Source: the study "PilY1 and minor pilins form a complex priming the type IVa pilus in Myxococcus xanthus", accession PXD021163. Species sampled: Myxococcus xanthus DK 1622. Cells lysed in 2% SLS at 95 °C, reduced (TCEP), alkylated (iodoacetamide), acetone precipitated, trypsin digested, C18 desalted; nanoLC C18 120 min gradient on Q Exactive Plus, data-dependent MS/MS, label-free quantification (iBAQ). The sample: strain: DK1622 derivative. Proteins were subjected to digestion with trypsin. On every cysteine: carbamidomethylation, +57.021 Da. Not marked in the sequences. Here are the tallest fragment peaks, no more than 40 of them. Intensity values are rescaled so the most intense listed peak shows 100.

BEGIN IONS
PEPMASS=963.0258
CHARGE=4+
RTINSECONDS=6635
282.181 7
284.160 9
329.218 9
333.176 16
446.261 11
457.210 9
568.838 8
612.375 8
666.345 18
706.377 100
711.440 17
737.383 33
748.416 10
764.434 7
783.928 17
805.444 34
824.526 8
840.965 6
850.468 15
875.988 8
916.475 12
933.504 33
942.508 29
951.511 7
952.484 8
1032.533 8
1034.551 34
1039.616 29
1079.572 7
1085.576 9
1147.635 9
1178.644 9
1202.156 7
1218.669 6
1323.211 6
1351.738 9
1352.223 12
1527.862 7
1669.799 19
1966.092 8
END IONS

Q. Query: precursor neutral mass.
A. 3848.074 Da, where the mass equals 4 times (m/z − 1.00728).

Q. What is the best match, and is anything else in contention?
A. KVTPSVVLTNPLMDALASQPPKDVEALTQVPYLGEK (secure, 99%)

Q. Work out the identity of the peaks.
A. 284.160 [int. PSV] | 329.218 [b3] | 333.176 [y3] | 446.261 [y4] | 457.210 [int. PLMD] | 568.838 [b11^2] | 612.375 [b6] | 666.345 [int. PPKDVE] | 706.377 [y6] | 711.440 [b7] | 748.416 [b14^2] | 783.928 [b15^2] | 805.444 [y7] | 824.526 [b8] | 875.988 [b17^2] | 916.475 [y8-NH3] | 933.504 [y8] | 942.508 [y17^2] | 1034.551 [y9] | 1039.616 [b10] | 1085.576 [y20^2] | 1147.635 [y10] | 1202.156 [b23^2] | 1218.669 [y11] | 1351.738 [b26^2]

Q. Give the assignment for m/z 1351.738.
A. m/z 1351.738, ion b26^2, the first 26 residues (KVTPSVVLTNPLMDALASQPPKDVEA), charge 2+.